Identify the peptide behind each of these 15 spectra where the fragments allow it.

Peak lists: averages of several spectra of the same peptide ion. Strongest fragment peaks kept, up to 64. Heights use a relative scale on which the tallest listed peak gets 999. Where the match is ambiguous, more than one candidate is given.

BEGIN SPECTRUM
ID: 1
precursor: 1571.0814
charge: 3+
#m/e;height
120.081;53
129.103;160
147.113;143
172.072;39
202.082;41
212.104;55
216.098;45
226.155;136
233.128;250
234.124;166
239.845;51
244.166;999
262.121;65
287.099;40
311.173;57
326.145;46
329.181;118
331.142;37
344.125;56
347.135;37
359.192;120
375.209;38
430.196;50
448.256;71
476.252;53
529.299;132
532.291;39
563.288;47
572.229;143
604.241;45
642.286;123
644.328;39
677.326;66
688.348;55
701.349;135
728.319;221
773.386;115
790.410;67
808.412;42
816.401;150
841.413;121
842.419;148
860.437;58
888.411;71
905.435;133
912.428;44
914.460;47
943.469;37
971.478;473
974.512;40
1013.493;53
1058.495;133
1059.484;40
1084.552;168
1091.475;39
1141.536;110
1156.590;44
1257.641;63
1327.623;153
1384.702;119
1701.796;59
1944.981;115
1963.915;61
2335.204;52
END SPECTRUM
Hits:
#1 LSNFSNLDPDM(+15.99)LNKPFDPNNDYSIPYIWGATAIGVNGDAVDPK (prob. 0.90)
Chemical formula: C211H312N52O69S
Bond coverage: 10 of 42
Peak assignments:
ion	m/z
y1+	147.113
y2+	244.166
y3+	359.192
y5+	529.299
y6+	644.328
y7+	701.349
y9+	914.460
y10+	971.478
y11+	1084.552
y15+	1384.702
y1-H2O+	129.103
y2-H2O+	226.155
internal NGD	287.099
internal PNN	326.145
internal NND	344.125
internal SNLD	430.196
internal PNNDY	604.241
internal PYIWGA	688.348
imm F	120.081

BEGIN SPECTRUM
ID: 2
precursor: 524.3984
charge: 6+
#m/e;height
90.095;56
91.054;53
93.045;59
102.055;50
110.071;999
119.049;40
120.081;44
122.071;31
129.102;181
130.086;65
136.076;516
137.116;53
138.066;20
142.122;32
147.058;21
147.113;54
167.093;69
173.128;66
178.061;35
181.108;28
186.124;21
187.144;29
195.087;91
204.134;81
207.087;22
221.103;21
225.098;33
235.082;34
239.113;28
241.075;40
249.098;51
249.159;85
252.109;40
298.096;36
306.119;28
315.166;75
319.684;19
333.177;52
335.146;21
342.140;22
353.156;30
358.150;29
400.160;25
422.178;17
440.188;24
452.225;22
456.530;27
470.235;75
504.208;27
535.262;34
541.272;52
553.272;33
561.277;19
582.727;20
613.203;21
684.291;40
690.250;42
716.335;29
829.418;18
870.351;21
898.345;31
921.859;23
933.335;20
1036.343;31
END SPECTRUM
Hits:
#1 LTNHSLYLYGHCAEGDC(+57.02)REDEHAHEGK (prob. 0.90)
Chemical formula: C131H193N41O46S2
Bond coverage: 10 of 26
Taxon: Escherichia coli
Peak assignments:
ion	m/z
y1+	147.113
y2+	204.134
y3+	333.177
y3++	167.093
y4+	470.235
y5+	541.272
y11++	684.291
y11+++	456.530
y15++	870.351
y16++	921.859
b5+	553.272
b7+	829.418
y1-H2O+	129.102
y1-NH3+	130.086
y2-H2O+	186.124
y3-H2O+	315.166
y4-H2O+	452.225
b5-H2O+	535.262
a2+	187.144
internal GH	195.087
internal HS-H2O	207.087
internal HS	225.098
internal HC	241.075
internal NH	252.109
internal GHC	298.096
internal TNH-H2O	335.146
internal TNH	353.156
internal YGH	358.150
internal TNHS	440.188
imm E	102.055
imm H	110.071
imm Y	136.076

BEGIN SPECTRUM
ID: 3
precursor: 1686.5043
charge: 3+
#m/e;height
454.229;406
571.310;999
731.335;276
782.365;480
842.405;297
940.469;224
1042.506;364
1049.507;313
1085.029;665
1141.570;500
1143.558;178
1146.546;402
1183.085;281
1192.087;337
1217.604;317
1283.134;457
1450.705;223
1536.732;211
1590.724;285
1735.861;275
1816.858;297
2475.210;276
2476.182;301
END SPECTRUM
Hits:
#1 LSAC(+57.02)HNVLFTGHQAFLTAEALTSISQTTLQNLSNLEKGETC(+57.02)PNELV (prob. 0.90)
Chemical formula: C218H350N60O74S2
Bond coverage: 14 of 45
Taxon: Escherichia coli
Peak assignments:
ion	m/z
y5+	571.310
y6+	731.335
y10+	1146.546
y16+	1816.858
y22+	2475.210
b7+	782.365
b9+	1042.506
b10+	1143.558
b14+	1536.732
b15++	842.405
b19++	1049.507
b20++	1085.029
b21++	1141.570
b22++	1192.087
b17-H2O++	940.469
b22-H2O++	1183.085
b24-H2O++	1283.134
internal PNEL	454.229
y22+ isotope	2476.182

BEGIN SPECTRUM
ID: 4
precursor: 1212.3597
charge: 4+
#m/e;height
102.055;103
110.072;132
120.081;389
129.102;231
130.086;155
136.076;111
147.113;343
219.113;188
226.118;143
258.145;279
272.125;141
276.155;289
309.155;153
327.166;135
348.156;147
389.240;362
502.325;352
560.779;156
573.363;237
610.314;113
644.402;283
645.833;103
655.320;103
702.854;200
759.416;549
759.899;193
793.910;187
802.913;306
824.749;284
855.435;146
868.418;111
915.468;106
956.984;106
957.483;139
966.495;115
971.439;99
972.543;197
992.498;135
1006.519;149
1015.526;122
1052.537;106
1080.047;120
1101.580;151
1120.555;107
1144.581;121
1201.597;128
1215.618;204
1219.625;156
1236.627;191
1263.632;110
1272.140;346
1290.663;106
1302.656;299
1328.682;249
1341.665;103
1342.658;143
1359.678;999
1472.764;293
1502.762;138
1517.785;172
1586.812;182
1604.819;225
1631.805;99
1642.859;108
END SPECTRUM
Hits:
#1 LQEHFTVHQVANLSPQTVEQN(+0.98)AAIFAEAEGLLGSNENVN(+0.98)AALLEK (prob. 0.80)
#2 LQEHFTVHQVANLSPQTVEQN(+0.98)AAIFAEAEGLLGSNEN(+0.98)VNAALLEK (prob. 0.20)
The peaks do not settle the modification site.
Taxon: Escherichia coli
Peak assignments (best match):
ion	m/z
y1+	147.113
y2+	276.155
y3+	389.240
y4+	502.325
y5+	573.363
y6+	644.402
y9+	972.543
y10+	1101.580
y11+	1215.618
y12+	1302.656
y13+	1359.678
y14+	1472.764
y16+	1642.859
b5+	655.320
b7+	855.435
b8+	992.498
b9+	1120.555
b9++	560.779
b10+	1219.625
b10++	610.314
b11+	1290.663
b11++	645.833
b12++	702.854
b13+	1517.785
b14+	1604.819
b14++	802.913
b16++	915.468
b18++	1015.526
b19++	1080.047
b21++	1201.597
y1-H2O+	129.102
y1-NH3+	130.086
y2-H2O+	258.145
y13-H2O+	1341.665
y13-NH3+	1342.658
y25-NH3++	1272.140
b14-H2O+	1586.812
b14-H2O++	793.910
b17-H2O++	956.984
b17-NH3++	957.483
b18-H2O++	1006.519
b23-H2O++	1263.632
internal FA	219.113
internal PQ	226.118
internal AEA	272.125
internal PQT-H2O	309.155
internal PQT	327.166
internal FAE	348.156
imm E	102.055
imm H	110.072
imm F	120.081

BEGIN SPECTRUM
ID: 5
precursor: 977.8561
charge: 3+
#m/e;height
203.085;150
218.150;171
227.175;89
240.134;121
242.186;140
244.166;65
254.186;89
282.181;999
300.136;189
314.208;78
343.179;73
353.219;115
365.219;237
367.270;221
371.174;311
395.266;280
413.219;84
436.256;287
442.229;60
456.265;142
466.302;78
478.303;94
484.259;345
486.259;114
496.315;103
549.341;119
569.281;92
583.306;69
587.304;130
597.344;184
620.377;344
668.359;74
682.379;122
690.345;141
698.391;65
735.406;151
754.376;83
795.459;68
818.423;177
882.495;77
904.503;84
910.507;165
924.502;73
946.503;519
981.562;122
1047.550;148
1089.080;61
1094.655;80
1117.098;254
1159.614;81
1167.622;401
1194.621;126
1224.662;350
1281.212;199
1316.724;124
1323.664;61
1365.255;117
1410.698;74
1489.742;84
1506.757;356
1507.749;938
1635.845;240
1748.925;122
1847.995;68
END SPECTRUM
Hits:
#1 MAPALLTGN(+0.98)TIVIKPSEFTPNN(+0.98)AIAFAK (prob. 0.90)
#2 MAPALLTGN(+0.98)TIVIKPSEFTPN(+0.98)NAIAFAK (prob. 0.05)
The peaks do not settle the modification site.
Chemical formula: C134H215N31O40S
Bond coverage: 22 of 27
Taxon: Escherichia coli
Peak assignments (best match):
ion	m/z
y2+	218.150
y3+	365.219
y4+	436.256
y5+	549.341
y6+	620.377
y7+	735.406
y9+	946.503
y10+	1047.550
y11+	1194.621
y12+	1323.664
y13+	1410.698
y14+	1507.749
y14++	754.376
y15+	1635.845
y15++	818.423
y16+	1748.925
y17+	1847.995
y17++	924.502
y20++	1089.080
y23++	1224.662
y24++	1281.212
y25++	1316.724
y26++	1365.255
y26+++	910.507
b2+	203.085
b3+	300.136
b4+	371.174
b5+	484.259
b6+	597.344
b7+	698.391
y14-H2O+	1489.742
y22-NH3++	1159.614
a4+	343.179
a5+	456.265
internal LL	227.175
internal APA	240.134
internal IK	242.186
internal PAL	282.181
internal TIV	314.208
internal APAL	353.219
internal PALL	395.266
internal KPSE	442.229
internal PALLT	496.315

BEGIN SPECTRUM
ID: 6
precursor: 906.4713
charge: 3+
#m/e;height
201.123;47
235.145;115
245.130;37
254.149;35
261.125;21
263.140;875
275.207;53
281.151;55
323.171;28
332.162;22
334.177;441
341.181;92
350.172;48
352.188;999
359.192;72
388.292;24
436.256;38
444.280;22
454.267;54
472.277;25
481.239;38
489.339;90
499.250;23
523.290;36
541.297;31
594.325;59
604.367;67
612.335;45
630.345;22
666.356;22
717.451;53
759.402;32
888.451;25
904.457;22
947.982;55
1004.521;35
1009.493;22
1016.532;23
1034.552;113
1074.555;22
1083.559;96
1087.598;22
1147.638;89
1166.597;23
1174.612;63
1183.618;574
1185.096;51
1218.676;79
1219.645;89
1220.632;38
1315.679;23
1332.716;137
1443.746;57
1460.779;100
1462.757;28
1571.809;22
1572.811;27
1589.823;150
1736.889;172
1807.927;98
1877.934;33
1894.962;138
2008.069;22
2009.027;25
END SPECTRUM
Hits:
#1 LTGFLN(+0.98)NITLGELVN(+0.98)NQEVLDVSGR (prob. 0.15)
#2 LTGFLN(+0.98)NITLGELVNN(+0.98)QEVLDVSGR (prob. 0.15)
#3 VTFTNGNHITFVSHGETTLLSEKGK (prob. 0.10)
#4 LTGFLNN(+0.98)ITLGELVN(+0.98)NQEVLDVSGR (prob. 0.10)
Peak assignments (best match):
ion	m/z
y13+	1443.746
y14+	1572.811
b3-H2O+	254.149

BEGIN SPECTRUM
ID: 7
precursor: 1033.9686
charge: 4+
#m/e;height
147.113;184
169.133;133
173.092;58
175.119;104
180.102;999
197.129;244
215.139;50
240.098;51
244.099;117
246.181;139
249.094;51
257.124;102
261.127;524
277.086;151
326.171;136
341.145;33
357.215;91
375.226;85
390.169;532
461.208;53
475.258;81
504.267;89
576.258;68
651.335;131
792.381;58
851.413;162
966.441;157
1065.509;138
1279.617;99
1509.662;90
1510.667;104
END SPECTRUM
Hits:
#1 LM(+15.99)EIAQQQHAQQQTAGADASAN(+0.98)N(+0.98)AKDDDVVDAEFEEVK (prob. 0.90)
Chemical formula: C170H266N48O70S
Bond coverage: 12 of 37
Taxon: Escherichia coli
Peak assignments:
ion	m/z
y1+	147.113
y2+	246.181
y3+	375.226
y4+	504.267
y5+	651.335
y5++	326.171
y7+	851.413
y8+	966.441
y9+	1065.509
y11+	1279.617
y13+	1509.662
b2+	261.127
b3+	390.169
y3-H2O+	357.215
y29-H2O++	1510.667
b2-CH4SO+	197.129
internal TA	173.092
internal M(+15.99)E-CO	249.094
internal QQ	257.124
internal M(+15.99)E	277.086
internal M(+15.99)EIA	461.208

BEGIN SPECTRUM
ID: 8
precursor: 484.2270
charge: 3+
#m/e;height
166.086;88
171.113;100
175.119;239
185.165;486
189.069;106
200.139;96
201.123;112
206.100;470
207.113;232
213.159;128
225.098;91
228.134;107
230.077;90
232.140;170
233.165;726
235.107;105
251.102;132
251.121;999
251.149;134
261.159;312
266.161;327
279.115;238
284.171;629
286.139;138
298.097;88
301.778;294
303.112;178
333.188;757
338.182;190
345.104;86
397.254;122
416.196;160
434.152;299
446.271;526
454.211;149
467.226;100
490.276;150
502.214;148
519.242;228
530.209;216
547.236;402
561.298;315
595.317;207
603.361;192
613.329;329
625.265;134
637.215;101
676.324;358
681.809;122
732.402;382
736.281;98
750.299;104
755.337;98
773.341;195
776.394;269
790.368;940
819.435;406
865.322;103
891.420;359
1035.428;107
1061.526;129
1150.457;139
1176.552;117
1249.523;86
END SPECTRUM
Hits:
#1 MGMNIIN(+0.98)DDITGR (prob. 0.55)
#2 MGMN(+0.98)IINDDITGR (prob. 0.40)
The peaks do not settle the modification site.
Taxon: Escherichia coli
Peak assignments (best match):
ion	m/z
y1+	175.119
y2+	232.140
y3+	333.188
y4+	446.271
y5+	561.298
y6+	676.324
b2+	189.069
b4+	434.152
b5+	547.236
y7-H2O+	773.341
b5-NH3+	530.209
a5+	519.242
internal GMN	303.112
internal GMNI	416.196

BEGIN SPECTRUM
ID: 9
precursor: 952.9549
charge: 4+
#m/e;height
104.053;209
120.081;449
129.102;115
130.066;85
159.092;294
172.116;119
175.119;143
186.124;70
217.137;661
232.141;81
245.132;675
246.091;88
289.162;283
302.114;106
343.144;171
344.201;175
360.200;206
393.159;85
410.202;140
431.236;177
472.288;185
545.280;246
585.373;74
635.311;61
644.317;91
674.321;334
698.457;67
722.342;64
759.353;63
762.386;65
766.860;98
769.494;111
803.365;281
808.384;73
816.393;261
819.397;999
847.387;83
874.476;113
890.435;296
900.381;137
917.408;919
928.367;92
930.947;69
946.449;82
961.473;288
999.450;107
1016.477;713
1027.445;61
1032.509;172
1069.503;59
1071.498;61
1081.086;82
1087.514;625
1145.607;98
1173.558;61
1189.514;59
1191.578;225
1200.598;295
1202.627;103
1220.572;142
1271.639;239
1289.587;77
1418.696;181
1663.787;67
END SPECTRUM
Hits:
#1 MLVSSDKLSNDPMNVIDWVN(+0.98)MFALAVNEENAAGGR (prob. 0.45)
#2 MLVSSDKLSN(+0.98)DPMNVIDWVNMFALAVNEENAAGGR (prob. 0.35)
#3 MLVSSDKLSNDPMN(+0.98)VIDWVNMFALAVNEENAAGGR (prob. 0.20)
The peaks do not settle the modification site.
Taxon: Escherichia coli
Peak assignments (best match):
ion	m/z
y1+	175.119
y2+	232.141
y3+	289.162
y4+	360.200
y6+	545.280
y7+	674.321
y8+	803.365
y9+	917.408
y10+	1016.477
y11+	1087.514
y12+	1200.598
y13+	1271.639
b2+	245.132
b3+	344.201
b4+	431.236
b8+	874.476
b12++	644.317
b14++	766.860
b15++	816.393
y9-NH3+	900.381
y10-NH3+	999.450
y11-H2O+	1069.503
b11-NH3+	1173.558
b12-H2O++	635.311
a2+	217.137
internal MN	246.091
internal DW	302.114
internal PMN	343.144
imm M	104.053
imm F	120.081
imm W	159.092

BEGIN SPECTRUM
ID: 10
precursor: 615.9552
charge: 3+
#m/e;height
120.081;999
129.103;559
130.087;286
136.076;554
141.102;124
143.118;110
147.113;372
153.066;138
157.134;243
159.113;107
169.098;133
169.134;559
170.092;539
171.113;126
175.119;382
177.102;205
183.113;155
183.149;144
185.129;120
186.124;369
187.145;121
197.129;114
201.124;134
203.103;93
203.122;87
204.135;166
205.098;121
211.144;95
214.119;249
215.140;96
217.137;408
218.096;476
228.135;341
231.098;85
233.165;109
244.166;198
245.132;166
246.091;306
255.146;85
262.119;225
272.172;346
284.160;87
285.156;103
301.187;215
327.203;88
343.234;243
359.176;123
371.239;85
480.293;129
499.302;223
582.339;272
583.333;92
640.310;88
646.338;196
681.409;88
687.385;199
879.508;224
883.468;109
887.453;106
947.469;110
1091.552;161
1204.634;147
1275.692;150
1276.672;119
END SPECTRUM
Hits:
#1 LMTEFNYN(+0.98)SVM(+15.99)QVPR (prob. 0.85)
#2 LMTEFN(+0.98)YNSVM(+15.99)QVPR (prob. 0.15)
The peaks do not settle the modification site.
Chemical formula: C80H124N20O26S2
Bond coverage: 7 of 14
Taxon: Escherichia coli
Peak assignments (best match):
ion	m/z
y1+	175.119
y2+	272.172
y3+	371.239
y3++	186.124
y4+	499.302
y5+	646.338
y8+	947.469
b2+	245.132
y2-NH3+	255.146
y5-CH4SO+	582.339
y6-CH4SO+	681.409
y8-CH4SO+	883.468
a2+	217.137
imm F	120.081
imm Y	136.076
y5-CH4SO+ isotope	583.333

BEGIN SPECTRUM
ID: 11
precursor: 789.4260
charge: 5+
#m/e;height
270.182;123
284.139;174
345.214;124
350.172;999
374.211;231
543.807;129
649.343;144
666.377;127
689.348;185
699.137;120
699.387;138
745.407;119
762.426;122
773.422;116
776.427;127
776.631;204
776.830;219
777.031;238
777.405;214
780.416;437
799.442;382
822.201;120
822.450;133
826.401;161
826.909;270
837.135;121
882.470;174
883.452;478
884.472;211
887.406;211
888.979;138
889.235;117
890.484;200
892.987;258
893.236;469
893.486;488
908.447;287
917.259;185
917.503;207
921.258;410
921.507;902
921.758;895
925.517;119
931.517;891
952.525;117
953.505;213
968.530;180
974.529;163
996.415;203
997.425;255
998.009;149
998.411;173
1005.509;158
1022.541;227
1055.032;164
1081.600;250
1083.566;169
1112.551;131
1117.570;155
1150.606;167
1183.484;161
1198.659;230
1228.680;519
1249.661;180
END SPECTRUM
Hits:
#1 M(+15.99)IIGNIHN(+0.98)LQPWLPQELRQAIEHIKAHVTAETPK (prob. 0.60)
#2 M(+15.99)IIGN(+0.98)IHNLQPWLPQELRQAIEHIKAHVTAETPK (prob. 0.30)
The peaks do not settle the modification site.
Taxon: Escherichia coli
Peak assignments (best match):
ion	m/z
y3+	345.214
y7+	745.407
y8+	882.470
y9+	953.505
y10+	1081.600
y12++	666.377
y21++	1198.659
y21+++	799.442
y22+++	837.135
y24+++	931.517
b3+	374.211
b7-H2O+	777.405
precursor-CH4SO^5	776.631
precursor-CH4SO^5 isotope	776.830
precursor-CH4SO^5 2nd isotope	777.031

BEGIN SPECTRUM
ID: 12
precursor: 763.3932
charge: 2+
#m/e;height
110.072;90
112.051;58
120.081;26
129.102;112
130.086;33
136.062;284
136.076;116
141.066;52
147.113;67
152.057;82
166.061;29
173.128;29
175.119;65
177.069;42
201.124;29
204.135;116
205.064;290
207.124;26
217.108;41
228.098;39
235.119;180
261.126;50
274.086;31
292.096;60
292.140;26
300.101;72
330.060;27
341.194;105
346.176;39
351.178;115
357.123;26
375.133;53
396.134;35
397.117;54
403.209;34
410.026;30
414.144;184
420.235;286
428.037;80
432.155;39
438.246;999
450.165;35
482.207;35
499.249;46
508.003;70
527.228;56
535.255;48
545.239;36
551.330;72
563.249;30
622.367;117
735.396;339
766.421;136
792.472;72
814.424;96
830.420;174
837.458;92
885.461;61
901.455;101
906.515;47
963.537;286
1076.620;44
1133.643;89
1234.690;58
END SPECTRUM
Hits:
#1 M(+15.99)GSTGIGNGIAIPHGK (prob. 0.99)
Chemical formula: C64H108N20O21S
Bond coverage: 13 of 15
Taxon: Escherichia coli
Peak assignments:
ion	m/z
y1+	147.113
y2+	204.135
y3+	341.194
y4+	438.246
y5+	551.330
y6+	622.367
y8+	792.472
y9+	906.515
y10+	963.537
y11+	1076.620
y12+	1133.643
y13+	1234.690
b2+	205.064
b3+	292.096
b5+	450.165
b6+	563.249
y1-H2O+	129.102
y1-NH3+	130.086
y4-H2O+	420.235
b2-CH4SO+	141.066
b3-CH4SO+	228.098
b3-H2O+	274.086
b4-H2O+	375.133
b5-H2O+	432.155
b6-CH4SO+	499.249
b6-H2O+	545.239
a2+	177.069
a6+	535.255
internal PH-CO	207.124
internal PH	235.119
internal PHG	292.140
imm H	110.072

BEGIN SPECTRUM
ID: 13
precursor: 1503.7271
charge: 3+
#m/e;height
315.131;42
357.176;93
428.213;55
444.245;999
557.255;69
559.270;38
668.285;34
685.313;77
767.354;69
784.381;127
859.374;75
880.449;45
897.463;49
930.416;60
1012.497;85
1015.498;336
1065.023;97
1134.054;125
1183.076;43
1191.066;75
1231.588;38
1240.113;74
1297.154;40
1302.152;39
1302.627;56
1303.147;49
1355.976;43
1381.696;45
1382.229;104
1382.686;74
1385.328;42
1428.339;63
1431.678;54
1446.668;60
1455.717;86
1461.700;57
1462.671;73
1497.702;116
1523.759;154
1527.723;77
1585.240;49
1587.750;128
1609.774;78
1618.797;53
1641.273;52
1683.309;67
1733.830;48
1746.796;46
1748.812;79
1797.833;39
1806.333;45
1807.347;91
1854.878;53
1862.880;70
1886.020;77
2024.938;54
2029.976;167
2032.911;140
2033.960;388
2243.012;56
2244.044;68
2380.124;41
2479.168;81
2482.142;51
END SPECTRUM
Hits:
#1 LNEAEQVLDMFGDHFGLN(+0.98)IVHVPAEDRFLSALAGENDPEAK (prob. 0.99)
Chemical formula: C199H302N52O66S
Bond coverage: 22 of 40
Taxon: Escherichia coli
Peak assignments:
ion	m/z
y4+	444.245
y5+	559.270
y8+	859.374
y9+	930.416
y14+	1461.700
y19+	2029.976
y19++	1015.498
y20++	1065.023
y22++	1183.076
y24++	1297.154
y27++	1455.717
b3+	357.176
b4+	428.213
b5+	557.255
b6+	685.313
b7+	784.381
b8+	897.463
b9+	1012.497
b13+	1462.671
b15+	1746.796
b20+	2244.044
b21++	1191.066
b26++	1446.668
b31++	1733.830
y33-H2O++	1797.833
y34-NH3++	1854.878
b6-NH3+	668.285
b7-NH3+	767.354
b8-NH3+	880.449
b22-H2O++	1231.588
b37-NH3++	2024.938
precursor-H2O+++	1497.702
internal NEA	315.131

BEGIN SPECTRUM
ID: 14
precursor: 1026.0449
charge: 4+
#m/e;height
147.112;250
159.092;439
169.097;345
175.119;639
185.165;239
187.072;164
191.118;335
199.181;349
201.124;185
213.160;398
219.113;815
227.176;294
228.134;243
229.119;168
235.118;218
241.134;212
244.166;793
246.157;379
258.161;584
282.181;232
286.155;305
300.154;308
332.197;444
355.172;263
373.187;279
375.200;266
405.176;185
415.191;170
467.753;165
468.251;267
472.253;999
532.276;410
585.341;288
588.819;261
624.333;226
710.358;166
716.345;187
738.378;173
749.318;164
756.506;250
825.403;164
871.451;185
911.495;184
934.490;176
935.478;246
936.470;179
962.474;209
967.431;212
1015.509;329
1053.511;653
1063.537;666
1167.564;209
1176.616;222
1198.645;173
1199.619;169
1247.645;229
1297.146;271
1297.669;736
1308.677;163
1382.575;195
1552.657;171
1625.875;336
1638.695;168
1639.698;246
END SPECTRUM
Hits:
#1 LVLLVQAVNPEFKADPVVDIYLVASGADTQSAAM(+15.99)ALAER (prob. 0.60)
Peak assignments:
ion	m/z
y1+	175.119
y3+	375.200
y9+	935.478
y9++	468.251
y10+	1063.537
y10++	532.276
b2+	213.160
y2-H2O+	286.155
y19-NH3++	962.474
a2+	185.165
y9+ isotope	936.470

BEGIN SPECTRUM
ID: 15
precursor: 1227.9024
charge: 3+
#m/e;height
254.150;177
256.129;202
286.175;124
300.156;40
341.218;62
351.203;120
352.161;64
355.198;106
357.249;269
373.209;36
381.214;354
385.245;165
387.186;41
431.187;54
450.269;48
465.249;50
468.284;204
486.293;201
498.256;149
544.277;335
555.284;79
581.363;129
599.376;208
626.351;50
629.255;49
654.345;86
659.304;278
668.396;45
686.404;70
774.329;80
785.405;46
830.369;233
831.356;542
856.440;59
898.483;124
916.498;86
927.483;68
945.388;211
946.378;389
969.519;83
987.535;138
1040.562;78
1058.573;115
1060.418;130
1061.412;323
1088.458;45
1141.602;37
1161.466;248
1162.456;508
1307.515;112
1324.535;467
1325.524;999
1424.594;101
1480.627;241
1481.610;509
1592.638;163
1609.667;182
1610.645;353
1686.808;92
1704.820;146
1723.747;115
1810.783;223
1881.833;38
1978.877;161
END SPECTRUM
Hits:
#1 LTGITLSTEAATDTGGTNPASIEGVYTDNGN(+0.98)DYYAK (prob. 0.55)
#2 LTGITLSTEAATDTGGTNPASIEGVYTDN(+0.98)GNDYYAK (prob. 0.45)
The peaks do not settle the modification site.
Taxon: Escherichia coli
Peak assignments (best match):
ion	m/z
y3+	381.214
y4+	544.277
y5+	659.304
y6+	774.329
y7+	831.356
y8+	945.388
y9+	1060.418
y10+	1161.466
y11+	1324.535
y13+	1480.627
y14+	1609.667
b4+	385.245
b5+	486.293
b6+	599.376
b7+	686.404
b9+	916.498
b10+	987.535
b11+	1058.573
b18+	1704.820
y11-NH3+	1307.515
y14-NH3+	1592.638
b3-H2O+	254.150
b5-H2O+	468.284
b6-H2O+	581.363
b7-H2O+	668.396
b9-H2O+	898.483
b10-H2O+	969.519
b11-H2O+	1040.562
b12-H2O+	1141.602
b18-H2O+	1686.808
a4+	357.249
internal PAS	256.129
internal IEG	300.156
internal TGIT	373.209
internal SIEG	387.186
internal PASIE	498.256
internal PASIEG	555.284

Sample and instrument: The sample comes from Escherichia coli. Fragmented using HCD.